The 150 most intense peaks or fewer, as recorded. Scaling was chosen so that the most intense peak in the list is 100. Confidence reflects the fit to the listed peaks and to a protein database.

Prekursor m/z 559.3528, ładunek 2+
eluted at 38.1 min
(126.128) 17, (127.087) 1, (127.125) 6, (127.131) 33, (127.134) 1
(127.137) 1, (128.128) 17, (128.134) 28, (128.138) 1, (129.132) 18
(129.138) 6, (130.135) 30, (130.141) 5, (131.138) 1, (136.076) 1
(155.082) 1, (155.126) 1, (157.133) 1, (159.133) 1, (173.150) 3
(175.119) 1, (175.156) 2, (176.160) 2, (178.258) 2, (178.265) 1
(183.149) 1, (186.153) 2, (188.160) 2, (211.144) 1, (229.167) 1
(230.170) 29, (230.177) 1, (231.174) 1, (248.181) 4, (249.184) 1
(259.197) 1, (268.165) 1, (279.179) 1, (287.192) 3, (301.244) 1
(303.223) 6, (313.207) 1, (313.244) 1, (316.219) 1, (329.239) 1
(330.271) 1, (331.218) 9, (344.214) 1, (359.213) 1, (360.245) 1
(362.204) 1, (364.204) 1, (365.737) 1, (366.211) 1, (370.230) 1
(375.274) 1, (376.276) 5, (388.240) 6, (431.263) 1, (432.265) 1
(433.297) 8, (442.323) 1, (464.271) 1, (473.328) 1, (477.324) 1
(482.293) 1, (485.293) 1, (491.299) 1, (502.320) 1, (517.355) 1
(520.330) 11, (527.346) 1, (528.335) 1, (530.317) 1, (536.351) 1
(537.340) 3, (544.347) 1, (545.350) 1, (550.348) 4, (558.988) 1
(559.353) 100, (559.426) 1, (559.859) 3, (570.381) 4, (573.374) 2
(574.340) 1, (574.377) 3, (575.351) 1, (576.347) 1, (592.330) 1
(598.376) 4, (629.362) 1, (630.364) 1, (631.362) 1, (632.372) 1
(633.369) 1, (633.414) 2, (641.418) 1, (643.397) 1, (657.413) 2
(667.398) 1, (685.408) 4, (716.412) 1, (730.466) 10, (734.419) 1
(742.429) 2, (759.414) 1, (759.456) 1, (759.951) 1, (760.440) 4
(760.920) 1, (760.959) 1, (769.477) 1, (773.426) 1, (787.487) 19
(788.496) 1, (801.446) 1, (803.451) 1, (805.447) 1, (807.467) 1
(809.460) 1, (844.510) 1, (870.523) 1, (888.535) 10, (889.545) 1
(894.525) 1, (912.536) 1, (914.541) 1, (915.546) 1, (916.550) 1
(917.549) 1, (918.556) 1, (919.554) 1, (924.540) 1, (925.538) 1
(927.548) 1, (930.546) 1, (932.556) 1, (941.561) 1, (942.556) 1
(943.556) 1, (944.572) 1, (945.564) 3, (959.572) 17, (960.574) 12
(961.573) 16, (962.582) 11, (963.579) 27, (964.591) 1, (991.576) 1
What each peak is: y1 +K(+229.16) at 376.28, y2 +G at 433.30, y3 +S at 520.33, y4 +L at 633.41, y5 +P at 730.47, y5^2 at 365.74, y6 +G at 787.49, b1 +(+229.16)-T at 331.22, b2 +G at 388.24, b3 +P at 485.29, b4 +L at 598.38, b5 +S at 685.41, b6 +G at 742.43, y3-H2O at 502.32, y6-H2O at 769.48, b2-H2O at 370.23, b5-H2O at 667.40, a1 at 303.22, a2 at 360.25, a4 at 570.38, a5 at 657.41, precursor-H2O^2 at 550.35, precursor^2 at 559.35, internal GPL at 268.17, tag ion at 230.17, reporter ion at 126.13, reporter ion at 127.13, reporter ion at 127.13, reporter ion at 127.13, reporter ion at 127.14, reporter ion at 128.13, reporter ion at 128.13, reporter ion at 128.14, reporter ion at 129.13, reporter ion at 129.14, reporter ion at 130.14, reporter ion at 130.14, reporter ion at 131.14, tag ion M+1 at 231.17, precursor^2 M+1 at 559.86, y6 M+1 at 788.50
ID: (+229.16)-TGPLSGK(+229.16) - secure
Share of listed intensity explained: 69%
Bonds covered: 6 of 6
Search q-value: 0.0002
Neutral mass: 1116.691 Da
Residues the ladder does not order: none

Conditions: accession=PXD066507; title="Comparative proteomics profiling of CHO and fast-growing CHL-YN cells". The sample material stems from Cricetulus griseus. Recorded for this sample: tmt channels: CHO-K1-IgG cells, CHL-YN-IgG cells, lung tissue (triplicates); fraction: 12. The protein sample was treated with trypsin for digestion. Measured on Orbitrap Fusion Lumos (HCD).